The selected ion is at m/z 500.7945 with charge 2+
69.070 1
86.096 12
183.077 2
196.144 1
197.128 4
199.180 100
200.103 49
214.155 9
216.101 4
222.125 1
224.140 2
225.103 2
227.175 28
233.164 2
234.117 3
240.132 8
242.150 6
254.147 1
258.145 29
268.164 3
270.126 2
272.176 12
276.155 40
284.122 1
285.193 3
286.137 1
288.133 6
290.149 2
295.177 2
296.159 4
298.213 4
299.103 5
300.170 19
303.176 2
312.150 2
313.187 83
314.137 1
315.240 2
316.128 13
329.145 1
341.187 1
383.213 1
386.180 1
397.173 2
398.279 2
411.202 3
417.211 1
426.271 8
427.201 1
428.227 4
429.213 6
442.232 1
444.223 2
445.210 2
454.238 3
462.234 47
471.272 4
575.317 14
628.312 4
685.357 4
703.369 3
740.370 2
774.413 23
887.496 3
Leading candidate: IIAQLWEK [99%]
PTMs: none
Theoretical neutral mass: 999.5753 Da
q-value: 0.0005
Species: Anser cygnoides
What each peak is: y2 +EK = 276.16, y3 +W = 462.23, y4 +L = 575.32, y5 +Q = 703.37, y6 +A = 774.41, y7 +I = 887.50, b2 +II = 227.18, b3 +A = 298.21, b4 +Q = 426.27, y2-H2O = 258.15, y3-H2O = 444.22, y3-NH3 = 445.21, a2 = 199.18, AQ internal = 200.10, QL-CO internal = 214.16, QL internal = 242.15, LW-CO internal = 272.18, WE-CO internal = 288.13, LW internal = 300.17, IAQ internal = 313.19, WE internal = 316.13, LWE-H2O internal = 411.20, QLW internal = 428.23, LWE internal = 429.21, L/I immonium = 86.10

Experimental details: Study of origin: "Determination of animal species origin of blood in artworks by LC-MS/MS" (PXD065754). Conditions of this sample: extract: tryptic peptide digest. The proteins underwent trypsin digestion. Instrument = timsTOF HT.